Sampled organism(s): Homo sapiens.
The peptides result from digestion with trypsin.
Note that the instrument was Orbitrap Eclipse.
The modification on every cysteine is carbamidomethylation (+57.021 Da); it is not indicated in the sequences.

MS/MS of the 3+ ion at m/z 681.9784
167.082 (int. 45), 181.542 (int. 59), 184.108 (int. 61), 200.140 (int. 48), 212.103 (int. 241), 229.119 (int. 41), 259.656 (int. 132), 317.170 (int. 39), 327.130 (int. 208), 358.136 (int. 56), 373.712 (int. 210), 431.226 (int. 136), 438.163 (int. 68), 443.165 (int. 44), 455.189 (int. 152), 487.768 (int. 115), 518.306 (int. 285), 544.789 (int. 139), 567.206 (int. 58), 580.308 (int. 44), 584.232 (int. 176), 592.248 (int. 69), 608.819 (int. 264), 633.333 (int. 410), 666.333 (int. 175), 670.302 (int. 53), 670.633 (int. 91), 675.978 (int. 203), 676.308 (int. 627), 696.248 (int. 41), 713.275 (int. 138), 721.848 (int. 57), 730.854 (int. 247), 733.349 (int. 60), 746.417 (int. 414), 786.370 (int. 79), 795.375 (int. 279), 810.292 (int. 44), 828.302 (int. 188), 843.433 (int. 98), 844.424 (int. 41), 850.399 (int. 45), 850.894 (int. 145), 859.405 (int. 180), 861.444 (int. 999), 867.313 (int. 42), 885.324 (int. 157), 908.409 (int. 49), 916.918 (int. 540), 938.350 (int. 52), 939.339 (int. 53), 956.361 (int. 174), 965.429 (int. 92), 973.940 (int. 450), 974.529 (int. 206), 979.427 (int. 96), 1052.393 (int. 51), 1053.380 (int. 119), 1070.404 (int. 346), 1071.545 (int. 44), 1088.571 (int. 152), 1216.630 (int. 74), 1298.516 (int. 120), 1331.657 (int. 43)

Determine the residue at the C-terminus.
K = lysine.

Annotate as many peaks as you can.
y4: 518.306
y4++: 259.656
y5: 633.333
y5++: 317.170
y6: 746.417
y6++: 373.712
y7: 861.444
y7++: 431.226
y8: 974.529
y8++: 487.768
y9: 1088.571
y9++: 544.789
y10++: 580.308
y11: 1216.630
y11++: 608.819
y12: 1331.657
y12++: 666.333
y13++: 730.854
y14++: 795.375
y15++: 859.405
y16++: 916.918
y17++: 973.940
b2: 212.103
b3: 327.130
b4: 455.189
b5: 584.232
b6: 713.275
b7: 828.302
b8: 885.324
b9: 956.361
b10: 1070.404
b12: 1298.516
y7-H2O: 843.433
y7-NH3: 844.424
y9-NH3: 1071.545
y13-H2O++: 721.848
y14-H2O++: 786.370
y15-H2O++: 850.399
y15-NH3++: 850.894
y16-NH3++: 908.409
y17-NH3++: 965.429
b4-NH3: 438.163
b5-NH3: 567.206
b6-NH3: 696.248
b7-H2O: 810.292
b8-H2O: 867.313
b9-H2O: 938.350
b9-NH3: 939.339
b10-H2O: 1052.393
b10-NH3: 1053.380
a2: 184.108
precursor-H2O+++: 675.978
precursor-NH3+++: 676.308
internal-ID: 229.119
internal-NDQ: 358.136

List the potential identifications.
PNDQEEDGANIDLDSQRK (0.99)

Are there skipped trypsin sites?
The chain stayed uncut after R17, which makes 1.

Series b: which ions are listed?
b2, b3, b4, b5, b6, b7, b8, b9, b10 and b12.

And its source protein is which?
26S proteasome regulatory subunit 6A (PSMC3, P17980), residues 101 to 118.

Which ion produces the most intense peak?
m/z 861.444 corresponds to y7, i.e. the last 7 residues (DLDSQRK), charge 1+.